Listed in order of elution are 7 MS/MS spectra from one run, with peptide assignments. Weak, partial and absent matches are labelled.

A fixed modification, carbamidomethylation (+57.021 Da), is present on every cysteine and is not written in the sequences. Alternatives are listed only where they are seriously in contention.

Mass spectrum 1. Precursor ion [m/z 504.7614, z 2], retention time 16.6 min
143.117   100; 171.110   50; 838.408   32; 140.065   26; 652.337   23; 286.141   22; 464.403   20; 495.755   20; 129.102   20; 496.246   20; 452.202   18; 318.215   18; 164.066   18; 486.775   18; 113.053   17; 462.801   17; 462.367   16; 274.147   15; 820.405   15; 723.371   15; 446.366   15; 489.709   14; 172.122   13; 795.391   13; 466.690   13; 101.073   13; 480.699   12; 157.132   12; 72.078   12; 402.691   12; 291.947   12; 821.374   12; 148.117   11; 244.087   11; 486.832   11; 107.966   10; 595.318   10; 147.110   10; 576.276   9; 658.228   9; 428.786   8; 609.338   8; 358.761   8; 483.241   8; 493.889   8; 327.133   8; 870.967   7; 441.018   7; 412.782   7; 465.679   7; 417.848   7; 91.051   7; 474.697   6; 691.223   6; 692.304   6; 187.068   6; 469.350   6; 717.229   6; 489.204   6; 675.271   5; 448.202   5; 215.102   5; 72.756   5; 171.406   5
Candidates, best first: {"AVDAGNYK[+43.0058]K": "90%"}
Identified fragments: 72.078: V immonium, 129.102: y1-H2O, 143.117: a2, 147.110: y1, 171.110: b2, 215.102: int VD, 286.141: b3, 318.215: y2, 495.755: precursor-H2O++, 496.246: precursor-NH3++, 595.318: y4, 652.337: y5, 723.371: y6, 820.405: y7-H2O, 821.374: y7-NH3, 838.408: y7

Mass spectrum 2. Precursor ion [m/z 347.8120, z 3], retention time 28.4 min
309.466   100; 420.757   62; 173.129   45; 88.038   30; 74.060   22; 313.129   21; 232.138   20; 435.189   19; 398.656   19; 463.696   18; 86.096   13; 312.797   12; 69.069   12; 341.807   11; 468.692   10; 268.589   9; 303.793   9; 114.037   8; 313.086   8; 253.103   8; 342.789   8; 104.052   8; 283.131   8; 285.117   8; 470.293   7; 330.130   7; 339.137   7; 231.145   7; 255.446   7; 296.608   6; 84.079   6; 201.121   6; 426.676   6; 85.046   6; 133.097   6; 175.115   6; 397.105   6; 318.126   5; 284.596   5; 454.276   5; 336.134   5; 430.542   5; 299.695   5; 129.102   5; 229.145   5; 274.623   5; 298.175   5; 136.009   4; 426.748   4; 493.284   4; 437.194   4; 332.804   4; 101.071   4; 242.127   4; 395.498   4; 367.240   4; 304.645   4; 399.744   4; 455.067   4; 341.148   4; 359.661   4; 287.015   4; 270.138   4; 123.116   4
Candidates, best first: unknown

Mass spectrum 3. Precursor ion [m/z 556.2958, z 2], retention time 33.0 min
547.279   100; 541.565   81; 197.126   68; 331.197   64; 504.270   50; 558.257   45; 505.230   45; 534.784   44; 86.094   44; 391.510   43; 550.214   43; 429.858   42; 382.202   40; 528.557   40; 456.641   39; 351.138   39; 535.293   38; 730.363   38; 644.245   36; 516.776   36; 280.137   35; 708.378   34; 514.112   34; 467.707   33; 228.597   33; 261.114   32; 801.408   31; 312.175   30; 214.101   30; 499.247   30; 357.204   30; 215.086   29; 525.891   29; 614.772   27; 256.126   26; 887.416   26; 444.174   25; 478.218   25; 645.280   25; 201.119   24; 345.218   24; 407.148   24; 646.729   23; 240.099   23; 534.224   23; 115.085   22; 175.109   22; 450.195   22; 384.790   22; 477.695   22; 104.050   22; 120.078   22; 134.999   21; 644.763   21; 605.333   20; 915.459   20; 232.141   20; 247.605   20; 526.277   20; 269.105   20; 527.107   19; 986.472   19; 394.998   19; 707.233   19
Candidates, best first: {"[+26.0157]-VANAGNLDPSK": "85%"}
Identified fragments: 86.094: L/I immonium, 197.126: b2, 331.197: y3, 382.202: b4, 547.279: precursor-H2O++, 730.363: y7, 801.408: y8, 915.459: y9, 986.472: y10

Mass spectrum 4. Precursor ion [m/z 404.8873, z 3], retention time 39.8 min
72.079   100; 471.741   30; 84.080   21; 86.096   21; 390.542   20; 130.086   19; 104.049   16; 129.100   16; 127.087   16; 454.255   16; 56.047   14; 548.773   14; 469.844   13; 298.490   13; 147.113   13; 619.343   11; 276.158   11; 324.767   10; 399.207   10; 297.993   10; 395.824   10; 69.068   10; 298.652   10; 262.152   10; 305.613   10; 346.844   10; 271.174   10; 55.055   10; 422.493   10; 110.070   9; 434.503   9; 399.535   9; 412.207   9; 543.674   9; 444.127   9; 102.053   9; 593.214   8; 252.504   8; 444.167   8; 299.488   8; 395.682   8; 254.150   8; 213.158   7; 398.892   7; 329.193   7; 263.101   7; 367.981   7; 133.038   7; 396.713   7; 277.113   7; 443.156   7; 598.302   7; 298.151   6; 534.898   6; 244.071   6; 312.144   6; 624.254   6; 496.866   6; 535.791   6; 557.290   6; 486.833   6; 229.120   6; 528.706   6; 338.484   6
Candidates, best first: {"VK[+43.0058]GEHLDIMK": "85%"}
Identified fragments: 72.079: V immonium, 84.080: K-NH3 immonium, 86.096: L/I immonium, 110.070: H immonium, 127.087: b2-H2O++, 129.100: y1-H2O, 130.086: y1-NH3, 147.113: y1, 229.120: b4++, 254.150: b2-NH3, 271.174: b2, 399.207: precursor-NH3+++, 471.741: y8++, 548.773: y9-NH3++, 557.290: y9++, 619.343: y5

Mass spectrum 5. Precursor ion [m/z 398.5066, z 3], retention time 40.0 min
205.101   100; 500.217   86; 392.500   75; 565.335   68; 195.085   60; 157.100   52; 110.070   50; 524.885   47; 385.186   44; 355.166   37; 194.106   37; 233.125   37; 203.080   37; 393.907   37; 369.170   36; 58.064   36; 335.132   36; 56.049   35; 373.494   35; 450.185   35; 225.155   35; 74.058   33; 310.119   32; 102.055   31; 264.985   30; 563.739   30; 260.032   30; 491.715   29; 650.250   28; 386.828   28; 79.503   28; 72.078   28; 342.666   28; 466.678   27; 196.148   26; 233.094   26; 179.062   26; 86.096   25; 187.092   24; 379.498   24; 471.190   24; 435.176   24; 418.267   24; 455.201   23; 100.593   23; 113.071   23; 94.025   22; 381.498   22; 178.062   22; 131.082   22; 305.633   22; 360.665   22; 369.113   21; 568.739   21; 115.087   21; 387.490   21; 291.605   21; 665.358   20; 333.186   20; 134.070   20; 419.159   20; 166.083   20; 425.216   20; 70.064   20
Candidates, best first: unassigned

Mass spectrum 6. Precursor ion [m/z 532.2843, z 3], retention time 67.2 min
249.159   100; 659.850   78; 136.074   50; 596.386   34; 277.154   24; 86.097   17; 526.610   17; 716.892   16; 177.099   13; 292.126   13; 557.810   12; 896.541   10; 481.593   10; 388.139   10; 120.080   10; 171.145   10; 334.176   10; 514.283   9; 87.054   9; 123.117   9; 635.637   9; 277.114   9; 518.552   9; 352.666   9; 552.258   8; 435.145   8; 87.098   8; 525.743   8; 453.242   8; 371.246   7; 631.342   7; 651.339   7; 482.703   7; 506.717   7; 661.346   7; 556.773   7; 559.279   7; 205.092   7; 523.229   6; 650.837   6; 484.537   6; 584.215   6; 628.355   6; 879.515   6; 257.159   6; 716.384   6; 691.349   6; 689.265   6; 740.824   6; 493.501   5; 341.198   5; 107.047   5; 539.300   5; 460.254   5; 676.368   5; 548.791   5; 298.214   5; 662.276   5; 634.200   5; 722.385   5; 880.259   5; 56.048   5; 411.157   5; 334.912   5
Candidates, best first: {"YIGFSMSNVPKPVR": "99%"}
Identified fragments: 86.097: L/I immonium, 120.080: F immonium, 136.074: Y immonium, 249.159: a2, 257.159: y2-NH3, 277.154: b2, 334.176: b3, 371.246: y3, 514.283: y9++, 526.610: precursor-NH3+++, 548.791: y10-H2O++, 557.810: y10++, 596.386: y5, 631.342: y11++, 650.837: y12-H2O++, 651.339: y12-NH3++, 659.850: y12++, 661.346: b12++, 716.384: y13++, 879.515: y8-NH3, 896.541: y8

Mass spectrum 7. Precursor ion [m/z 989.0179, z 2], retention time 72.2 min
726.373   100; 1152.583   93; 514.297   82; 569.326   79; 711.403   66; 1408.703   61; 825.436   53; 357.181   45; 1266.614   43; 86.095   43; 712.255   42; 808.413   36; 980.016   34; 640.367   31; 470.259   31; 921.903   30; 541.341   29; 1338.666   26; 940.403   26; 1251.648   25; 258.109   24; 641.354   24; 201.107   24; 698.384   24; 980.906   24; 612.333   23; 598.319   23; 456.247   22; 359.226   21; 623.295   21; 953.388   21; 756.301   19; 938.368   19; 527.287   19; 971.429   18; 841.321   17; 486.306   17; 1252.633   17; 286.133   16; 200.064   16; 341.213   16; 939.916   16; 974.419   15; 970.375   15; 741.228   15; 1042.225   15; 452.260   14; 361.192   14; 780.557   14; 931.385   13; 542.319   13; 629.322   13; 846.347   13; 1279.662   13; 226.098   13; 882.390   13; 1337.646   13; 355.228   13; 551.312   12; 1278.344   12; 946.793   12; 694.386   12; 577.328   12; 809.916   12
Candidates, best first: {"IVEQVAANPTDIPDPIT[+27.9949]R": "35%"}
Identified fragments: 86.095: L/I immonium, 258.109: int EQ, 470.259: b4, 514.297: y4, 551.312: b5-H2O, 569.326: b5, 629.322: y5, 640.367: b6, 694.386: b7-NH3, 711.403: b7, 726.373: y6, 808.413: b8-NH3, 809.916: y15-NH3++, 825.436: b8, 980.016: precursor-H2O++, 1152.583: y10, 1251.648: b12, 1266.614: y11, 1337.646: y12, 1408.703: y13

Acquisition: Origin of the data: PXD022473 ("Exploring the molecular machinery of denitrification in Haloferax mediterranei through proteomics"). Species of origin: Haloferax mediterranei ATCC 33500. Recorded for this sample: strain: R-4 (ATCC 33500); material: membrane fraction (detergent micelles); genotype: wild type; treatment: anaerobic with 50 mM nitrate (denitrifying); time: 6 days anaerobic incubation; medium: 20% salt water with 0.5% yeast extract; extract: Triton X-100 solubilised membrane proteins; method: reversed-phase peptide LC, positive ESI QTOF, Auto MS/MS. Peptides were produced with trypsin as the protease. MS/MS fragmentation: CID.